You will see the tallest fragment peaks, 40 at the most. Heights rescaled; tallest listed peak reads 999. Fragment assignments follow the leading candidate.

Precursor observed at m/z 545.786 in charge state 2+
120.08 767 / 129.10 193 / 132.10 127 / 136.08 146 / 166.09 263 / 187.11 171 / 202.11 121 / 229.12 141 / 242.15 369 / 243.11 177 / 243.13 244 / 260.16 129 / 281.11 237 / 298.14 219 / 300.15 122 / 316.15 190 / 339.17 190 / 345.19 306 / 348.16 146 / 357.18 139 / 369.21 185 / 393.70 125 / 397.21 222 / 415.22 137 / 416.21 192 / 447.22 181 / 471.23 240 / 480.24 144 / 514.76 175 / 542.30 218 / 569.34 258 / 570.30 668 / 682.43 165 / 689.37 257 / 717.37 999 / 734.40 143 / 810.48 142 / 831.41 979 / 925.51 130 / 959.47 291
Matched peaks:
132.10 y1 +L
260.16 y2 +Q
471.23 b4
570.30 b5 +V
717.37 b6 +F
831.41 b7 +N
416.21 b7^2
959.47 b8 +Q
480.24 b8^2
242.15 y2-H2O
243.13 y2-NH3
357.18 y3-NH3
542.30 a5
689.37 a6
243.11 internal NQ
120.08 immonium F
Candidate: AQRDVFNQL
Certainty: secure
Modified residues: none
Calculated mass: 1089.5567 Da
Share of listed intensity explained: 58%
Bonds covered: 5 of 8
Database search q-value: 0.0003
Source protein: Tetratricopeptide repeat protein 38 (TTC38, Q5R3I4)
Location: 413-421
Taxon: Homo sapiens
Stretches of unproven order: A1-D4

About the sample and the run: This one is from Homo sapiens. The sample: extract: HLA-I bound peptides (immunoprecipitation). Protease treatment was omitted before the peptides were measured. Mass spectrometer: Orbitrap Fusion Lumos. Fragmentation method: HCD.